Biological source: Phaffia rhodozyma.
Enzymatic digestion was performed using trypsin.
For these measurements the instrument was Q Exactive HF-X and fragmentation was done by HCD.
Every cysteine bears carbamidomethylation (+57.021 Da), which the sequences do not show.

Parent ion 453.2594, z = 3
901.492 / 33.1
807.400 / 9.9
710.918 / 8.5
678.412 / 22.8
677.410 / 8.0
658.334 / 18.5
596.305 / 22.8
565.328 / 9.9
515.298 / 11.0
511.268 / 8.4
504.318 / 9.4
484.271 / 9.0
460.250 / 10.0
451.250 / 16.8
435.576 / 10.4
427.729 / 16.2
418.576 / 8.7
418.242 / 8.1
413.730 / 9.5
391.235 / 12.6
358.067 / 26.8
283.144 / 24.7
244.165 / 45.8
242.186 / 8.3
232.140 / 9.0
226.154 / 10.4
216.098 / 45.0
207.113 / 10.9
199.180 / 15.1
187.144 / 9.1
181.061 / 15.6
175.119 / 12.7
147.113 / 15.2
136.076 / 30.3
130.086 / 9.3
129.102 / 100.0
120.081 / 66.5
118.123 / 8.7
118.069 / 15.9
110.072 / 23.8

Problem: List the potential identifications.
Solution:
1. SQLKPYHLFPK | 99%

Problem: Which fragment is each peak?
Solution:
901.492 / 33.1 y7
807.400 / 9.9 n/a
710.918 / 8.5 n/a
678.412 / 22.8 n/a
677.410 / 8.0 n/a
658.334 / 18.5 internal-PYHLF
596.305 / 22.8 n/a
565.328 / 9.9 n/a
515.298 / 11.0 y8^2
511.268 / 8.4 internal-PYHL
504.318 / 9.4 y4
484.271 / 9.0 b8^2
460.250 / 10.0 n/a
451.250 / 16.8 y7^2
435.576 / 10.4 n/a
427.729 / 16.2 b7^2
418.576 / 8.7 n/a
418.242 / 8.1 n/a
413.730 / 9.5 n/a
391.235 / 12.6 y3
358.067 / 26.8 n/a
283.144 / 24.7 n/a
244.165 / 45.8 y2
242.186 / 8.3 internal-LK
232.140 / 9.0 n/a
226.154 / 10.4 y2-H2O
216.098 / 45.0 b2
207.113 / 10.9 n/a
199.180 / 15.1 n/a
187.144 / 9.1 n/a
181.061 / 15.6 n/a
175.119 / 12.7 n/a
147.113 / 15.2 y1
136.076 / 30.3 Imm-Y
130.086 / 9.3 y1-NH3
129.102 / 100.0 y1-H2O
120.081 / 66.5 Imm-F
118.123 / 8.7 n/a
118.069 / 15.9 n/a
110.072 / 23.8 Imm-H

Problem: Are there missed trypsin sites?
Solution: Count: 0.

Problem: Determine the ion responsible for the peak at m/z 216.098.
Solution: At m/z 216.098: b2, corresponding to the first 2 residues (SQ), charge 1+.

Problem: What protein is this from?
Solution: 5' nucleotidase (A0A0F7SRF0), residues 175 to 185.

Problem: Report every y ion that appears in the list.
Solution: y1, y2, y3, y4, y7 and y8.